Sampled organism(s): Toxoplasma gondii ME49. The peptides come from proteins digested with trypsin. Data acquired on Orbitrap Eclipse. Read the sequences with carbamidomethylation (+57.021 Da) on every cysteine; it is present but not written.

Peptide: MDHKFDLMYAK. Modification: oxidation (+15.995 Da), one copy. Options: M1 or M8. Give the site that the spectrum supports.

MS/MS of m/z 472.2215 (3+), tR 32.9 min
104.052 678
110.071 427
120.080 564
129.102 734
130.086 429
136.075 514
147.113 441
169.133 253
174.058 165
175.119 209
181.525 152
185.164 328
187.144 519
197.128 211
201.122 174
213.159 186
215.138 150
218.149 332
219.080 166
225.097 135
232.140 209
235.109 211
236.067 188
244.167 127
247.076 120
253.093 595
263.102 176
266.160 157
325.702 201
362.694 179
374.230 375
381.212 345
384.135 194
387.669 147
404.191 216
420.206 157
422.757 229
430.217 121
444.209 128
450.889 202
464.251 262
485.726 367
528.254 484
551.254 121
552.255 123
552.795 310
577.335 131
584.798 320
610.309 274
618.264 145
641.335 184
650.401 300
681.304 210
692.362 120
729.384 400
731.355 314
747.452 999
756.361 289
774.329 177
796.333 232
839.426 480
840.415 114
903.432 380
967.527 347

Assigned site M8: MDHKFDLM[Oxidation]YAK. Localization to M8 is in line with y4 at 528.254, y9²⁺ at 584.798 and y7 at 903.432; localization to M1 is not.

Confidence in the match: very strong
Annotation:
104.052	Imm-M
110.071	Imm-H
120.080	Imm-F
129.102	y1-H2O
130.086	y1-NH3
136.075	Imm-Y
147.113	y1
201.122	y2-NH3
218.149	y2
219.080	a2
247.076	b2
381.212	y3
384.135	b3
387.669	b6²⁺
444.209	b7²⁺
450.889	p-CH4SO³⁺
464.251	y4-CH4SO
528.254	y4
552.795	y9-CH4SO²⁺
577.335	y5-CH4SO
584.798	y9²⁺
641.335	y5
692.362	y6-CH4SO
756.361	y6
774.329	b6
903.432	y7
967.527	y8-CH4SO